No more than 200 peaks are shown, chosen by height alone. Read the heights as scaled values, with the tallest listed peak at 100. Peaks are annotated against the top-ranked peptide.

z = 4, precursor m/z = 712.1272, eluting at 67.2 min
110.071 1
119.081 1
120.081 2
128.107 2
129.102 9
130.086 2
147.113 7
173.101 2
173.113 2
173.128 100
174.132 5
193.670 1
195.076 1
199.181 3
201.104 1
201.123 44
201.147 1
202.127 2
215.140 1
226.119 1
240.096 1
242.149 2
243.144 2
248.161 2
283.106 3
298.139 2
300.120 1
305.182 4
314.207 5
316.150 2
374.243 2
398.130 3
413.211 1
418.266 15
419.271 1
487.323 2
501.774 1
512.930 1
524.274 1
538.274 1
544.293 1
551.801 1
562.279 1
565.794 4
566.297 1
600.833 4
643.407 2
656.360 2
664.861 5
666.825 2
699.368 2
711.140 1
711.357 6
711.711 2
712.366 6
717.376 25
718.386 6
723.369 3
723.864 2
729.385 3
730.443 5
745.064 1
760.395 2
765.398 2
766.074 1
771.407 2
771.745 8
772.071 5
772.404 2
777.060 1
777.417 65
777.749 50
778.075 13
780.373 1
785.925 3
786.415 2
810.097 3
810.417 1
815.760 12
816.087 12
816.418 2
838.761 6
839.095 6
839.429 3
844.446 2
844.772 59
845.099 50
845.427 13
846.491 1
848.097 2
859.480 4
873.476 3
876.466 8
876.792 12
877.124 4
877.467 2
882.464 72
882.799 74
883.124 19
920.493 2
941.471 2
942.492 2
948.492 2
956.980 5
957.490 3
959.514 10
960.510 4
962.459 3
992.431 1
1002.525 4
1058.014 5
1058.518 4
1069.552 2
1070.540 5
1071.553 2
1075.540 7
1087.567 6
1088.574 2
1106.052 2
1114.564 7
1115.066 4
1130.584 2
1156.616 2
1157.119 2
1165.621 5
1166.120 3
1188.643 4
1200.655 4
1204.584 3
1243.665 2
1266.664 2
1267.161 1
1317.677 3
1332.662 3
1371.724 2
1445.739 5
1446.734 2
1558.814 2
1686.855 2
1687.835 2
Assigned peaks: 147.113 [y1] | 248.161 [y2] | 305.182 [y3] | 418.266 [y4] | 717.376 [y7] | 959.514 [y9] | 1087.567 [y10] | 544.293 [y10^2] | 1200.655 [y11] | 600.833 [y11^2] | 664.861 [y12^2] | 729.385 [y13^2] | 785.925 [y14^2] | 745.064 [y19^3] | 1165.621 [y20^2] | 777.417 [y20^3] | 815.760 [y21^3] | 1266.664 [y22^2] | 844.772 [y22^3] | 882.464 [y23^3] | 201.123 [b2] | 314.207 [b3] | 771.745 [b20^3] | 129.102 [y1-H2O] | 130.086 [y1-NH3] | 699.368 [y7-H2O] | 942.492 [y9-NH3] | 1070.540 [y10-NH3] | 1156.616 [y20-H2O^2] | 1371.724 [b12-NH3] | 173.128 [a2] | 242.149 [QL internal] | 243.144 [NK internal] | 298.139 [LSD-H2O internal] | 300.120 [SDP internal] | 316.150 [LSD internal] | 760.395 [PTYREL internal] | 174.132 [a2 M+1] | 202.127 [b2 M+1] | 419.271 [y4 M+1] | 718.386 [y7 M+1] | 777.749 [y20^3 M+1] | 845.099 [y22^3 M+1] | 845.427 [y22^3 M+2] | 882.799 [y23^3 M+1] | 960.510 [y9 M+1] | 1088.574 [y10 M+1] | 1157.119 [y20-H2O^2 M+1] | 1166.120 [y20^2 M+1] | 1267.161 [y22^2 M+1]
Peptide: SLLSDPTYRELIEQLQNKPSDLGTK [99%]
Modifications: none
Calculated monoisotopic mass: 2844.4869 Da
Mass error: -2.5 ppm
Explained intensity: 72%
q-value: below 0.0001
Measured neutral mass: 2844.480 Da

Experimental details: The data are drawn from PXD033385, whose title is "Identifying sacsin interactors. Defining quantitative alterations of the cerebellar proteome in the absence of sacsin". The study's record names Homo sapiens and Mus musculus. Sample conditions: strain: C57BL/6; material: cerebellum; genotype: Sacs knockout; extract: whole tissue lysate (8 M urea); method: Orbitrap Exploris 480. The peptides result from digestion with trypsin. The method of fragmentation was HCD.